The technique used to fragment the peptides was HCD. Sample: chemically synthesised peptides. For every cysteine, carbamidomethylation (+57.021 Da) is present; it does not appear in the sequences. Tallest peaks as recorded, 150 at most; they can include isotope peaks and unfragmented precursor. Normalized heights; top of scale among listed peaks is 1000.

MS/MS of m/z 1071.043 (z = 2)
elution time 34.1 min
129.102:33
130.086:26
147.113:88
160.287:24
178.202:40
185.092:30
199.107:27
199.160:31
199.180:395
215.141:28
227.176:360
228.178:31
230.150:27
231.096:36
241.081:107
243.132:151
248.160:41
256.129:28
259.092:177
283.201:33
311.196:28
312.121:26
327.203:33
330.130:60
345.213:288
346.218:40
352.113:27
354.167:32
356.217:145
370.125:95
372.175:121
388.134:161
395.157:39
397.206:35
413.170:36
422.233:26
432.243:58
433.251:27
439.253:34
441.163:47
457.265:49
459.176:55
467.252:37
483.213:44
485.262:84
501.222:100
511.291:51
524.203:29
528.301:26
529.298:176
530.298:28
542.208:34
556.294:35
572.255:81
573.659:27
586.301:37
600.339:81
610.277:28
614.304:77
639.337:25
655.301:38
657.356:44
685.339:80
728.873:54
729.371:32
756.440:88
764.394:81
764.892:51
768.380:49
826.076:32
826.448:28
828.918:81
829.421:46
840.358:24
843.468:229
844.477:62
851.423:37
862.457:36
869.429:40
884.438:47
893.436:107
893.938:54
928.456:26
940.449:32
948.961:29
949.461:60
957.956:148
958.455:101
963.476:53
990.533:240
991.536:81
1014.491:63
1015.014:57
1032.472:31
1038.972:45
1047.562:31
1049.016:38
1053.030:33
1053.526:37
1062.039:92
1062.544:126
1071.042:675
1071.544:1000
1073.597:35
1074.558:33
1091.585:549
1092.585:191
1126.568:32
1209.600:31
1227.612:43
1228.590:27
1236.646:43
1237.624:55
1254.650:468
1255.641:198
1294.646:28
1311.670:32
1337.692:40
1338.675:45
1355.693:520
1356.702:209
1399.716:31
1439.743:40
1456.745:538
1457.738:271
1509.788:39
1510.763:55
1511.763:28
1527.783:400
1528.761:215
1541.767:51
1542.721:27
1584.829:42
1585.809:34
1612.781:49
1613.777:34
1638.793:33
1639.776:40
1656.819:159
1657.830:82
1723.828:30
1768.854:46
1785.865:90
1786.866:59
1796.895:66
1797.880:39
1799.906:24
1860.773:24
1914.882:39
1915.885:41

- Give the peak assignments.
  y1+ +K (147.11) | y2+ +T (248.16) | y3+ +P (345.21) | y4+ +S (432.24) | y5+ +P (529.30) | y6+ +A (600.34) | y7+ +R (756.44) | y8+ +S (843.47) | y9+ +F (990.53) | y10+ +T (1091.59) | y11+ +Y (1254.65) | y12+ +T (1355.69) | y13+ +T (1456.75) | y13++ (728.87) | y14+ +A (1527.78) | y14++ (764.39) | y15+ +E (1656.82) | y15++ (828.92) | y16+ +E (1785.87) | y16++ (893.44) | y17++ +E (957.96) | y18++ +L (1014.49) | b2+ +LL (227.18) | b3+ +E (356.22) | b4+ +E (485.26) | b5+ +E (614.30) | b6+ +A (685.34) | b14+ (1612.78) | y1-H2O+ (129.10) | y1-NH3+ (130.09) | y2-H2O+ (230.15) | y3-H2O+ (327.20) | y5-H2O+ (511.29) | y8-NH3+ (826.45) | y10-NH3+ (1074.56) | y11-H2O+ (1236.65) | y11-NH3+ (1237.62) | y12-H2O+ (1337.69) | y12-NH3+ (1338.68) | y14-NH3+ (1510.76) | y16-NH3+ (1768.85) | y16-H2O++ (884.44) | y17-H2O++ (948.96) | b4-H2O+ (467.25) | b7-H2O+ (768.38) | b8-H2O+ (869.43) | a2+ (199.18) | a4+ (457.27) | parent-H2O++ (1062.04) | parent++ (1071.04) | int(PS) (185.09) | int(PT) (199.11) | int(LE-CO) (215.14) | int(EE-CO) (231.10) | int(EE-H2O) (241.08) | int(LE) (243.13) | int(APS) (256.13) | int(EE) (259.09) | int(EEA-H2O) (312.12) | int(EEA) (330.13) | int(LEE-H2O) (354.17) | int(EEE-H2O) (370.13) | int(LEE) (372.18) | int(EEE) (388.13) | int(LEEE) (501.22) | b2+ 13C (228.18) | y3+ 13C (346.22) | y5+ 13C (530.30) | y13++ 13C (729.37) | y14++ 13C (764.89) | y15++ 13C (829.42) | y8+ 13C (844.48) | y16++ 13C (893.94) | y17-H2O++ 13C (949.46) | y17++ 13C (958.46) | y9+ 13C (991.54) | parent-H2O++ 13C (1062.54) | parent++ 13C (1071.54) | y10+ 13C (1092.59) | y12+ 13C (1356.70) | y13+ 13C (1457.74) | y14-NH3+ 13C (1511.76) | b14+ 13C (1613.78) | y15+ 13C (1657.83) | y16+ 13C (1786.87)

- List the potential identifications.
  LLEEEATTYTFSRAPSPTK, probability 99%

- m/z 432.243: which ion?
  The ion at m/z 432.243 is y4+, corresponding to the last 4 residues (SPTK), charge 1+.